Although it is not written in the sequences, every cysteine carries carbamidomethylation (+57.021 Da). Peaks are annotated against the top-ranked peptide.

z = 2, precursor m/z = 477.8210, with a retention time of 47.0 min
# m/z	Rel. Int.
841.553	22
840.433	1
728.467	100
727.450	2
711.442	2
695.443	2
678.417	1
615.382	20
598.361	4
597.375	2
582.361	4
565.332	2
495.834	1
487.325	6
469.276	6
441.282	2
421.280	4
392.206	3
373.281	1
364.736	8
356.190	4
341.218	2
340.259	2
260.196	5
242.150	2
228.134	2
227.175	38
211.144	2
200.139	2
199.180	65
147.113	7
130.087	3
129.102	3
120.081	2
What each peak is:
147.11  y1
260.20  y2
373.28  y3
487.33  y4
615.38  y5
728.47  y6
364.74  y6(2+)
841.55  y7
421.28  y7(2+)
227.18  b2
340.26  b3
582.36  b5
695.44  b6
129.10  y1-H2O
130.09  y1-NH3
598.36  y5-NH3
711.44  y6-NH3
565.33  b5-NH3
678.42  b6-NH3
199.18  a2
200.14  int(NI-CO)
228.13  int(NI)
242.15  int(LQ)
341.22  int(NIL)
356.19  int(LQN)
469.28  int(LLQN)
Matches:
1. LLLQNILK 99%
Molecular formula: C45H83N11O11
Theoretical neutral mass: 953.6274 Da
Intensity explained: 95%
Cleavages seen: 7 of 7
Precursor neutral mass: 953.627 Da

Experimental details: The sample: run type: standard. Fragment ions were generated by HCD. No biological sample was used; the peptides were synthesised.